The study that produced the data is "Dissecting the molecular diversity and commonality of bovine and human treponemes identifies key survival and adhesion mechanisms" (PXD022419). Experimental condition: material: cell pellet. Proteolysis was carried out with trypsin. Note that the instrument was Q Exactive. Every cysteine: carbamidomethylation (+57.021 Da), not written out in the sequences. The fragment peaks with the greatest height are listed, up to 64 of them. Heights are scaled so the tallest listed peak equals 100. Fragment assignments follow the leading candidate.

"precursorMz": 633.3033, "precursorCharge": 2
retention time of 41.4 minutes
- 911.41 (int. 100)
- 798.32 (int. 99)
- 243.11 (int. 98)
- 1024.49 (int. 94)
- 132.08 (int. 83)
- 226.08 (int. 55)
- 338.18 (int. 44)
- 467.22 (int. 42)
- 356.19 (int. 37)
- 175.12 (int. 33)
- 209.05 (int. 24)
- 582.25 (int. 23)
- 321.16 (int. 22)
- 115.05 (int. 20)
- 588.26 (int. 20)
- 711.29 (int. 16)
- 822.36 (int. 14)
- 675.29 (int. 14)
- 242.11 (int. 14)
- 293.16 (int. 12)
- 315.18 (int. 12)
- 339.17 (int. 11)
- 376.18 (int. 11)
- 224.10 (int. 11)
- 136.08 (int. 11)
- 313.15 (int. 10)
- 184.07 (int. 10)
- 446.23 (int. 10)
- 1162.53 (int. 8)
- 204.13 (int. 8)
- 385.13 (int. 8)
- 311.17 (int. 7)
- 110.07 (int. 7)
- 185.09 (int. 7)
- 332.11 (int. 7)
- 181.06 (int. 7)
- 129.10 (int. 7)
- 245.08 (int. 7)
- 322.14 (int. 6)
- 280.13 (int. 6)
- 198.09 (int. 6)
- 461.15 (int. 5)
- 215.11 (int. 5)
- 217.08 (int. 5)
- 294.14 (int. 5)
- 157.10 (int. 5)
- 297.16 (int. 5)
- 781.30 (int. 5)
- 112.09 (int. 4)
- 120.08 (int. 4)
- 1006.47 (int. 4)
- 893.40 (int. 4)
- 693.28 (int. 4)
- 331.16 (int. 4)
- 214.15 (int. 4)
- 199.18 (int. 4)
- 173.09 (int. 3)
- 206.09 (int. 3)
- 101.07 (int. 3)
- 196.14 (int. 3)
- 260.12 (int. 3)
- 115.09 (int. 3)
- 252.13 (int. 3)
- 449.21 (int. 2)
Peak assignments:
mz,ion
204.13,y2
376.18,y4
588.26,y6
675.29,y7
822.36,y8
260.12,b3
331.16,b4
129.10,y1-H2O
242.11,b3-H2O
313.15,b4-H2O
120.08,immonium F
Shortlist:
#1 ASTAIFSPDGDGK	highly likely, 90%
Mods: none; Calculated mass: 1264.5935 Da; Precursor error: -1.2 ppm; Bond coverage: 7 of 12; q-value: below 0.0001; Protein match: OmpA-like domain-containing protein (HMPREF9195_00885, A0AA87NSX2); Position in protein: 692-704; Neutral mass: 1264.592 Da; Residues whose order the peaks leave open: A1-T3, P8-D9, G10-D11, G12-K13
Further peaks fit a co-eluting peptide: NQLLSEDEYR/2 at m/z 633.80, with y1 175.12, b2 243.11, y2 338.18, b3 356.19, y3 467.22, y4 582.25, y5 711.29, y6 798.32, y7 911.41, y8 1024.49